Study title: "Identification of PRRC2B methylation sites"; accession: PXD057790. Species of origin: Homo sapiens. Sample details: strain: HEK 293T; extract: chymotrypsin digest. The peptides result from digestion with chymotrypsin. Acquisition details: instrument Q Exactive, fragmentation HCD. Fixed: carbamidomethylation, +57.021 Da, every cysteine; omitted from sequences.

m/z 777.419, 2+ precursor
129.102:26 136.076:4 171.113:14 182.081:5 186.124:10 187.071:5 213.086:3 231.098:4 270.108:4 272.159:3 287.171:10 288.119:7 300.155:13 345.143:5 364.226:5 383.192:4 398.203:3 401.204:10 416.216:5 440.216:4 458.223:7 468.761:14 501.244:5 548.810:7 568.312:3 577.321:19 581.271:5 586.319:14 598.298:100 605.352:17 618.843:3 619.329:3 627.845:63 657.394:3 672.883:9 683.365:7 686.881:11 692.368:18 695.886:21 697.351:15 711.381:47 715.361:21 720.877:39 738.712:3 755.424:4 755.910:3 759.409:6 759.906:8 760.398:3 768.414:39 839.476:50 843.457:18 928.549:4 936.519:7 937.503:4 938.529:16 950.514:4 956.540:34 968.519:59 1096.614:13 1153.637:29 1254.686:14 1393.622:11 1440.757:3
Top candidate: LGETGKEKLPRYY [very strong, 99%]
Mods: none; Theoretical neutral mass: 1552.8249 Da; Explained intensity: 86%; Cleavages seen: 12 of 12; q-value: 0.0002; Protein match: Small ribosomal subunit protein uS17 (RPS11, P62280); Neutral mass: 1552.823 Da; Residues whose order the peaks leave open: none
Fragment annotation:
136.076  imm. Y
171.113  b(2)+
182.081  y(1)+
186.124  internal-GK
187.071  internal-GE
213.086  internal-ET-H2O
231.098  internal-ET
270.108  internal-GET-H2O
272.159  a(3)+
287.171  internal-TGK
288.119  internal-GET
300.155  b(3)+
345.143  y(2)+
383.192  b(4)-H2O+
401.204  b(4)+
416.216  internal-ETGK
440.216  b(5)-H2O+
458.223  b(5)+
501.244  y(3)+
548.810  y(8)++
568.312  b(6)-H2O+
577.321  y(9)++
581.271  y(4)-NH3+
586.319  b(6)+
598.298  y(4)+
605.352  b(11)++
618.843  y(10)-H2O++
619.329  y(10)-NH3++
627.845  y(10)++
683.365  y(11)-H2O++
686.881  b(12)++
692.368  y(11)++
697.351  b(7)-H2O+
711.381  y(5)+
715.361  b(7)+
720.877  y(12)++
768.414  p-H2O++
839.476  y(6)+
843.457  b(8)+
928.549  a(9)+
938.529  b(9)-H2O+
950.514  y(7)-H2O+
956.540  b(9)+
968.519  y(7)+
1096.614  y(8)+
1153.637  y(9)+
1254.686  y(10)+
1440.757  y(12)+